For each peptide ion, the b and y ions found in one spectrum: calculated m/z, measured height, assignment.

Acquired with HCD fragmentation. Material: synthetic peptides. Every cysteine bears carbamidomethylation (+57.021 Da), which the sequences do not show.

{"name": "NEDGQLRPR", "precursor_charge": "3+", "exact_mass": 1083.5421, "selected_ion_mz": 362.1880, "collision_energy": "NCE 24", "mzs": [175.119,214.640,244.093,271.182,272.172,363.722,421.236,485.757], "intensities": [18,11,4,20,23,100,87,41], "assignment": ["y1","y3++","b2","y4++","y2","y6++","y7++","y8++"]}

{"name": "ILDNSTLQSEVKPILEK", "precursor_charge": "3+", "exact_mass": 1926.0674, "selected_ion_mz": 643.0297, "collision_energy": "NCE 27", "mzs": [147.113,227.175,342.202,389.239,456.245,521.811,585.840,599.376,642.382,692.906,727.471,736.422,793.443,850.957,907.499,1042.614,1170.673], "intensities": [6,24,4,2,2,2,2,7,5,11,3,10,17,100,34,4,3], "assignment": ["y1","b2","b3","y3","b4","y9++","y10++","y5","y11++","y12++","y6","y13++","y14++","y15++","y16++","y9","y10"]}

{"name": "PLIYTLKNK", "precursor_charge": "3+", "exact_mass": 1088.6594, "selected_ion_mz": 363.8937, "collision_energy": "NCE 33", "mzs": [147.113,211.144,261.156,324.228,383.727,389.251,440.269,487.292,502.335,603.382,766.446], "intensities": [22,100,73,46,13,46,6,8,29,39,53], "assignment": ["y1","b2","y2","b3","y6++","y3","y7++","b4","y4","y5","y6"]}

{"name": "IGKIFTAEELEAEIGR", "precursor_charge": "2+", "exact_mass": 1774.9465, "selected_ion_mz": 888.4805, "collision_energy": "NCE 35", "mzs": [171.113,175.119,232.140,299.208,345.224,412.292,474.267,545.304,559.360,660.408,674.347,731.445,787.431,803.428,831.938,860.488,916.473,989.530,1045.516,1116.553,1217.601,1231.657,1302.694,1364.669,1477.753,1605.848,1662.870], "intensities": [4,11,9,45,21,74,8,27,15,5,13,3,20,4,3,2,22,1,30,49,68,1,1,100,31,1,1], "assignment": ["b2","y1","y2","b3","y3","b4","y4","y5","b5","b6","y6","b7","y7","y14++","y15++","b8","y8","b9","y9","y10","y11","b11","b12","y12","y13","y14","y15"]}

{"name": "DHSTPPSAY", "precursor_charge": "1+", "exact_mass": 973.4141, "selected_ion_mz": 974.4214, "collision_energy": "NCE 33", "mzs": [182.081,253.093,253.118,340.125,437.203,441.173,534.256,635.304,793.348], "intensities": [2,17,1,4,14,5,100,4,1], "assignment": ["y1","b2","y2","b3","y4","b4","y5","y6","b8"]}

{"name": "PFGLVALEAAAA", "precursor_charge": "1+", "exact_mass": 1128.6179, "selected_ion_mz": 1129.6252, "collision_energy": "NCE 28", "mzs": [245.128,302.150,415.234,514.302,545.293,585.340,616.330,698.424,827.466,898.503,969.540,1040.578], "intensities": [6,19,58,61,6,100,6,52,54,67,62,33], "assignment": ["b2","b3","b4","b5","y6","b6","y7","b7","b8","b9","b10","b11"]}

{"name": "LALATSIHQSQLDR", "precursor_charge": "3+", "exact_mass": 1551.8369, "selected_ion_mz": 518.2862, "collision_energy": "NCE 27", "mzs": [175.119,185.128,298.213,442.223,498.765,542.281,592.805,618.321,628.323,684.865,720.384,746.379,883.438], "intensities": [6,41,8,10,4,9,44,8,50,100,40,8,10], "assignment": ["y1","b2","b3","y7++","y8++","y9++","y10++","y5","y11++","y12++","y13++","y6","y7"]}

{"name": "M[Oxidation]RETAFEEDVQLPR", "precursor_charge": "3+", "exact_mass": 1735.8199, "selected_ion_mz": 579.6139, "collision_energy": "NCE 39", "mzs": [175.119,272.172,304.144,385.256,433.186,441.195,513.314,534.234,605.271,612.383,727.410,752.340,856.452,881.382,985.495,1010.425,1125.452,1132.563], "intensities": [39,87,3,54,5,2,98,23,100,76,62,54,50,22,21,3,22,2], "assignment": ["y1","y2","b2","y3","b3","b7++","y4","b4","b5","y5","y6","b6","y7","b7","y8","b8","b9","y9"]}

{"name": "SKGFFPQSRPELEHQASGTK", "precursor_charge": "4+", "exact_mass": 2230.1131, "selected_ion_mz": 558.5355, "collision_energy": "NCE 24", "mzs": [147.113,216.134,364.688,420.224,463.251,485.751,547.611,555.617,567.293,590.297,591.310,604.639,613.976,631.320,653.662,661.994,672.669,695.676,752.383,832.921,879.436,906.455], "intensities": [4,28,5,3,6,2,6,33,2,7,8,22,2,3,7,3,100,3,10,31,4,4], "assignment": ["y1","b2","y7++","b4","y5","y9++","b14+++","y15+++","b5","b15+++","y6","y16+++","b16+++","b11++","y17+++","b18+++","y18+++","b19+++","b13++","y15++","b8","y16++"]}

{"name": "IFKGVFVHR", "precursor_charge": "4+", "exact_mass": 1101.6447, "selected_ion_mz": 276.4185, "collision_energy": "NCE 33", "mzs": [156.593,175.119,206.127,279.661,312.178,411.246,558.315,657.383,714.405], "intensities": [8,100,5,8,76,61,77,9,38], "assignment": ["y2++","y1","y3++","y4++","y2","y3","y4","y5","y6"]}

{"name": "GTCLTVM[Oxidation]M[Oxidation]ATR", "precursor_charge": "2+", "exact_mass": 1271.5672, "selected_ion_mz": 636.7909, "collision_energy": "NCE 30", "mzs": [159.076,175.119,276.167,319.107,347.204,421.199,432.191,494.239,533.239,557.756,641.275,740.343,841.391,954.475,1114.505], "intensities": [8,15,9,33,8,2,6,14,6,18,44,41,100,32,8], "assignment": ["b2","y1","y2","b3","y3","y7++","b4","y4","b5","y9++","y5","y6","y7","y8","y9"]}

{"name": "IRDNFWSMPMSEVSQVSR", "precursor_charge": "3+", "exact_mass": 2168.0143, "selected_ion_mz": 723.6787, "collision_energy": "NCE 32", "mzs": [175.119,262.151,361.219,402.714,489.278,499.262,560.277,576.310,646.331,675.378,804.421,832.410,891.453,919.442,1022.494,1050.483,1119.546,1337.619,1494.650], "intensities": [39,12,7,7,10,6,31,49,19,36,33,18,87,40,89,68,100,7,8], "assignment": ["y1","y2","y3","y7++","y4","b4","y10++","y5","b5","y6","y7","b6","y8","b7","y9","b8","y10","y12","b12"]}

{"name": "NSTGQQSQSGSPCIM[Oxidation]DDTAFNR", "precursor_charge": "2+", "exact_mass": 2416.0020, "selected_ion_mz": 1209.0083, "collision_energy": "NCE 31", "mzs": [175.119,202.082,289.162,303.130,436.230,488.210,507.267,608.315,616.269,678.290,703.301,723.342,838.369,985.404,1062.445,1098.488,1258.519,1355.572,1442.604,1499.625,1586.657,1714.716,1801.748,1929.807], "intensities": [11,9,20,3,23,13,20,43,15,8,3,27,22,31,10,11,7,100,12,24,32,7,14,2], "assignment": ["y1","b2","y2","b3","y3","b5","y4","y5","b6","y11++","b7","y6","y7","y8","b11","y9","y10","y11","y12","y13","y14","y15","y16","y17"]}